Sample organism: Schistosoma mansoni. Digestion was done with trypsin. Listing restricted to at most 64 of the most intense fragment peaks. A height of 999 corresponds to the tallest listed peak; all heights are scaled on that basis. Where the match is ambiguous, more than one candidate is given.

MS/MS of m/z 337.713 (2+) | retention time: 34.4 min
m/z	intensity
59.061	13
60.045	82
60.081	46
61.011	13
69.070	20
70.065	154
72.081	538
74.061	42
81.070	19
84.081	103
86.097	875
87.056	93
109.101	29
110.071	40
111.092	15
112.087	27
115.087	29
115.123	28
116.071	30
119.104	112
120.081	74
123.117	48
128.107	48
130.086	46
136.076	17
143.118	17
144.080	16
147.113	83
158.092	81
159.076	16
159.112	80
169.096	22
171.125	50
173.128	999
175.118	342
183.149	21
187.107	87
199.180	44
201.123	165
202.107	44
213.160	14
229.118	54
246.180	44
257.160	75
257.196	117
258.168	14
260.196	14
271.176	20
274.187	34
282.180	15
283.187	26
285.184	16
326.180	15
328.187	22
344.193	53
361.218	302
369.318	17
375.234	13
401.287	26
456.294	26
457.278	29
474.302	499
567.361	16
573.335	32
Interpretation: SAAKVAK (0.80); alternatively other (0.20)
Neutral mass: 673.411 Da
Labelled peaks:
59.061	13	?
60.045	82	a1
60.081	46	?
61.011	13	?
69.070	20	?
70.065	154	?
72.081	538	Imm-V
74.061	42	?
81.070	19	?
84.081	103	Imm-K-NH3
86.097	875	?
87.056	93	?
109.101	29	?
110.071	40	?
111.092	15	?
112.087	27	?
115.087	29	?
115.123	28	?
116.071	30	?
119.104	112	?
120.081	74	?
123.117	48	?
128.107	48	?
130.086	46	y1-NH3
136.076	17	?
143.118	17	?
144.080	16	?
147.113	83	y1
158.092	81	?
159.076	16	b2
159.112	80	?
169.096	22	?
171.125	50	?
173.128	999	?
175.118	342	?
183.149	21	?
187.107	87	?
199.180	44	?
201.123	165	y2-NH3
202.107	44	?
213.160	14	?
229.118	54	?
246.180	44	?
257.160	75	?
257.196	117	?
258.168	14	?
260.196	14	?
271.176	20	?
274.187	34	?
282.180	15	?
283.187	26	?
285.184	16	?
326.180	15	?
328.187	22	?
344.193	53	?
361.218	302	?
369.318	17	?
375.234	13	?
401.287	26	?
456.294	26	?
457.278	29	b5
474.302	499	?
567.361	16	?
573.335	32	?